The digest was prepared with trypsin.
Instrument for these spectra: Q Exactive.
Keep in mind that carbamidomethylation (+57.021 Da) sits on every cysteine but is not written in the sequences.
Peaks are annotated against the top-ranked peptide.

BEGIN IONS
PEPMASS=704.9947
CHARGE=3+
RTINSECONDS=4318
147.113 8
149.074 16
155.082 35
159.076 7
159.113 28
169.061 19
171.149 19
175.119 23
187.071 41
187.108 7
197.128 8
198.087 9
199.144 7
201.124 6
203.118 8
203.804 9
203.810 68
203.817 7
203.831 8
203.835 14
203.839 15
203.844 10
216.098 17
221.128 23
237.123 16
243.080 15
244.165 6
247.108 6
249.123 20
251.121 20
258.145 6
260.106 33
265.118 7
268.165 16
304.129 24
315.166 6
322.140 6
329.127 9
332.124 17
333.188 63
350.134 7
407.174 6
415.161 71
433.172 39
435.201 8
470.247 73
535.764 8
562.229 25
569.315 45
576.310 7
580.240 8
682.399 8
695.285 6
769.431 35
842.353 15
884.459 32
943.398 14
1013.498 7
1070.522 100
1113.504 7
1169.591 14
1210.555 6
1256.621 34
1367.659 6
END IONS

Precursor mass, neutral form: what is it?
A neutral mass of 2111.962 Da follows from (m/z − 1.00728) × 3.

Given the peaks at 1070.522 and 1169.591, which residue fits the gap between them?
The gap comes to 99.069. The residue that fits is valine (V), residue mass 99.068.

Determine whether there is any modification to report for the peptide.
No, none to report.

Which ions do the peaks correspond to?
159.08,a2
159.11,int. SV-28
169.06,b2-18
175.12,y1
187.07,b2
187.11,int. SV
198.09,int. QS-18
201.12,int. SL
216.10,int. QS
221.13,int. TF-28
237.12,int. YT-28
247.11,int. YT-18
249.12,int. TF
260.11,int. MQ
265.12,int. YT
315.17,int. QSV
322.14,a3
332.12,b3-18
333.19,y3
350.13,b3
407.17,int. FMQ
433.17,b4-18
470.25,y4
535.76,y10^2
569.32,y5
580.24,b5-18
682.40,y6
769.43,y7
884.46,y8
1013.50,y9
1070.52,y10
1169.59,y11
1256.62,y12
1367.66,y13-17

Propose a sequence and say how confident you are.
EGYTFMQSVGEDSLVHGTR [99%]
Likely interfering peptide: VVPGLTFEMCQK, 2+, precursor 704.85. Ions: y1 147.11, b2 199.14, y3 435.20, y5 695.29, y6 842.35, y7 943.40, y9 1113.50, y10 1210.56